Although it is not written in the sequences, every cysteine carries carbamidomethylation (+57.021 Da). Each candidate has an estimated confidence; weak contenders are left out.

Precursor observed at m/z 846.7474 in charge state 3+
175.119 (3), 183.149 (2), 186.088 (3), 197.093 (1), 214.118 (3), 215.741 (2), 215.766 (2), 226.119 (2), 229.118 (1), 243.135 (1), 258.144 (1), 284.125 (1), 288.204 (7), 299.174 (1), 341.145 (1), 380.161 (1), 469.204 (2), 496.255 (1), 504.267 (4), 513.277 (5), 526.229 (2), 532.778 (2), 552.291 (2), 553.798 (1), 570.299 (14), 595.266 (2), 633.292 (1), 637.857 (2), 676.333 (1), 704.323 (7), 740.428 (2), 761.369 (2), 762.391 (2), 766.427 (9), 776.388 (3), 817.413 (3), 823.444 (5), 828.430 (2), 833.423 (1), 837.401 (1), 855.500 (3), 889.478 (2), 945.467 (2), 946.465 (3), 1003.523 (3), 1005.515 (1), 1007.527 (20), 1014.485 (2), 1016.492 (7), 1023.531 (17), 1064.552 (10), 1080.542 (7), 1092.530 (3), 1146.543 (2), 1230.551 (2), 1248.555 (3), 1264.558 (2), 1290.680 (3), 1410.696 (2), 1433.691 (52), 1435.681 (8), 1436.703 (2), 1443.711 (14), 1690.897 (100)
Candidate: GDAGPAGPAGPAGNTGP[Oxidation]LGPSGPVGPP[Oxidation]GAR - 0.30
Observed mass: 2537.220 Da
Peaks accounted for: {"175.119": "y(1)", "226.119": "int. AGP", "341.145": "int. DAGP", "380.161": "b(5)-H2O", "469.204": "b(6)", "496.255": "y(5)-NH3", "504.267": "y(11)^2+", "513.277": "y(5)", "526.229": "b(7)", "532.778": "y(12)^2+", "570.299": "y(6)", "766.427": "y(8)", "823.444": "y(9)", "1007.527": "y(11)", "1064.552": "y(12)", "1230.551": "b(16)-H2O", "1248.555": "b(16)", "1290.680": "y(14)"}

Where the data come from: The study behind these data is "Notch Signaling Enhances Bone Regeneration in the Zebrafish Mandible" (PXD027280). Sample source (organism): Danio rerio. Sample details: material: regenerating mandible tissue. Proteins were cut into peptides with trypsin. Data acquired on Q Exactive HF. Multiply charged fragments may be listed at their singly charged m/z, since the data were charge-deconvoluted.